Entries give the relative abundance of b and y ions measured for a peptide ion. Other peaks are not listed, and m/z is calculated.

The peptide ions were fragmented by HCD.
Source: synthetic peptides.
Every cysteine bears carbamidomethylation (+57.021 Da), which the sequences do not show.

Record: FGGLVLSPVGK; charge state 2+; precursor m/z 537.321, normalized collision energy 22
```
147.113; 0.010 <y(1)>
204.134; 0.090 <y(2)>
205.097; 0.180 <b(2)>
262.119; 0.270 <b(3)>
350.224; 0.020 <y(7)++>
375.203; 0.440 <b(4)>
400.255; 0.160 <y(4)>
406.766; 0.010 <y(8)++>
435.276; 0.030 <y(9)++>
474.271; 0.410 <b(5)>
487.287; 0.420 <y(5)>
587.355; 0.150 <b(6)>
600.372; 1.000 <y(6)>
674.387; 0.040 <b(7)>
699.440; 0.800 <y(7)>
812.524; 0.050 <y(8)>
869.545; 0.150 <y(9)>
926.567; 0.120 <y(10)>
```

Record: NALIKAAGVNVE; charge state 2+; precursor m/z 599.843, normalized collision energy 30
```
148.060; 0.610 <y(1)>
186.087; 0.580 <b(2)>
247.129; 0.580 <y(2)>
299.171; 1.000 <b(3)>
361.172; 0.110 <y(3)>
412.255; 0.240 <b(4)>
419.761; 0.070 <b(9)++>
476.782; 0.180 <b(10)++>
517.262; 0.020 <y(5)>
526.317; 0.140 <b(11)++>
540.350; 0.140 <b(5)>
588.299; 0.030 <y(6)>
611.388; 0.110 <b(6)>
659.336; 0.030 <y(7)>
682.425; 0.170 <b(7)>
739.446; 0.090 <b(8)>
787.431; 0.230 <y(8)>
838.515; 0.320 <b(9)>
900.515; 0.270 <y(9)>
952.557; 0.640 <b(10)>
1013.599; 0.140 <y(10)>
```

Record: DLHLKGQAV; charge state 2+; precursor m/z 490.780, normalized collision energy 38
```
118.086; 0.270 <y(1)>
189.123; 0.220 <y(2)>
229.118; 0.030 <b(2)>
304.182; 0.280 <b(5)++>
317.182; 0.020 <y(3)>
332.692; 0.020 <b(6)++>
366.177; 1.000 <b(3)>
374.203; 0.050 <y(4)>
376.724; 0.290 <y(7)++>
396.722; 0.020 <b(7)++>
432.240; 0.010 <b(8)++>
479.261; 0.260 <b(4)>
502.298; 0.230 <y(5)>
607.356; 0.090 <b(5)>
615.382; 0.170 <y(6)>
664.378; 0.070 <b(6)>
752.441; 0.090 <y(7)>
792.436; 0.040 <b(7)>
863.473; 0.020 <b(8)>
```

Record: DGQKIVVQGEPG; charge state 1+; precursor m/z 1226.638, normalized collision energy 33
```
173.056; 0.060 <b(2)>
173.092; 0.060 <y(2)>
301.114; 0.400 <b(3)>
429.209; 0.360 <b(4)>
542.293; 0.930 <b(5)>
641.362; 1.000 <b(6)>
740.430; 0.460 <b(7)>
868.489; 0.140 <b(8)>
925.510; 0.070 <b(9)>
1054.553; 0.320 <b(10)>
1111.611; 0.020 <y(11)>
```

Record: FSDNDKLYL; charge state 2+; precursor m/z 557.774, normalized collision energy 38
```
132.102; 1.000 <y(1)>
235.108; 0.680 <b(2)>
295.165; 0.770 <y(2)>
350.135; 0.150 <b(3)>
464.178; 0.130 <b(4)>
536.344; 0.260 <y(4)>
579.205; 0.450 <b(5)>
651.371; 0.120 <y(5)>
707.299; 0.210 <b(6)>
765.414; 0.080 <y(6)>
820.384; 0.610 <b(7)>
880.441; 0.100 <y(7)>
967.473; 0.130 <y(8)>
983.447; 0.060 <b(8)>
```

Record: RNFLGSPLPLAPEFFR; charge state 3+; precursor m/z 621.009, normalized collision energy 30
```
175.119; 0.050 <y(1)>
266.156; 0.030 <b(4)++>
322.187; 0.020 <y(2)>
338.182; 0.060 <b(6)++>
348.179; 0.180 <y(5)++>
383.698; 0.040 <y(6)++>
386.709; 0.100 <b(7)++>
418.220; 0.040 <b(3)>
443.251; 0.070 <b(8)++>
469.256; 0.110 <y(3)>
488.766; 0.460 <y(8)++>
491.777; 0.150 <b(9)++>
531.304; 0.050 <b(4)>
548.319; 0.020 <b(10)++>
588.325; 0.090 <b(5)>
598.298; 0.050 <y(4)>
675.357; 0.640 <b(6)>
695.351; 1.000 <y(5)>
766.388; 0.530 <y(6)>
879.472; 0.230 <y(7)>
885.494; 0.980 <b(8)>
976.525; 0.970 <y(8)>
1089.609; 0.040 <y(9)>
1095.631; 0.040 <b(10)>
1166.668; 0.040 <b(11)>
```

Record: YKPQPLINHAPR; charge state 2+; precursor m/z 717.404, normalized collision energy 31
```
175.119; 0.010 <y(1)>
272.172; 0.040 <y(2)>
292.166; 0.070 <b(2)>
343.209; 0.030 <y(3)>
459.269; 0.350 <y(8)++>
480.268; 0.030 <y(4)>
517.277; 0.010 <b(4)>
523.299; 0.010 <y(9)++>
571.825; 0.500 <y(10)++>
594.311; 0.050 <y(5)>
635.873; 0.100 <y(11)++>
707.395; 0.060 <y(6)>
820.479; 0.040 <y(7)>
917.532; 1.000 <y(8)>
1045.590; 0.070 <y(9)>
1142.643; 0.520 <y(10)>
```

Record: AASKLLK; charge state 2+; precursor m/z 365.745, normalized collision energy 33
```
143.081; 0.510 <b(2)>
147.113; 0.790 <y(1)>
230.114; 0.030 <b(3)>
251.192; 0.020 <y(4)++>
260.197; 0.570 <y(2)>
294.708; 0.210 <y(5)++>
330.226; 0.430 <y(6)++>
358.208; 0.080 <b(4)>
373.281; 0.550 <y(3)>
471.293; 0.220 <b(5)>
501.376; 0.240 <y(4)>
584.377; 0.050 <b(6)>
588.408; 1.000 <y(5)>
659.445; 0.470 <y(6)>
```

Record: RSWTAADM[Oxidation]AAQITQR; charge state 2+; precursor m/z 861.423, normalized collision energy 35
```
175.119; 0.488 <y(1)>
244.140; 0.073 <b(2)>
303.178; 0.098 <y(2)>
404.225; 0.098 <y(3)>
430.220; 0.049 <b(3)>
468.206; 0.073 <b(8)++>
503.724; 0.049 <b(9)++>
517.309; 0.073 <y(4)>
531.267; 0.049 <b(4)>
539.243; 0.024 <b(10)++>
602.305; 0.073 <b(5)>
645.368; 0.098 <y(5)>
673.342; 0.098 <b(6)>
716.405; 0.219 <y(6)>
787.442; 0.268 <y(7)>
788.369; 1.000 <b(7)>
934.477; 0.122 <y(8)>
1049.504; 0.049 <y(9)>
1077.478; 0.073 <b(10)>
1205.537; 0.073 <b(11)>
```

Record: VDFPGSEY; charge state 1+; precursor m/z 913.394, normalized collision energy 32
```
182.081; 0.040 <y(1)>
215.103; 0.090 <b(2)>
311.124; 0.020 <y(2)>
362.171; 0.060 <b(3)>
398.156; 0.040 <y(3)>
455.177; 0.040 <y(4)>
552.230; 1.000 <y(5)>
699.298; 0.170 <y(6)>
732.320; 0.030 <b(7)>
```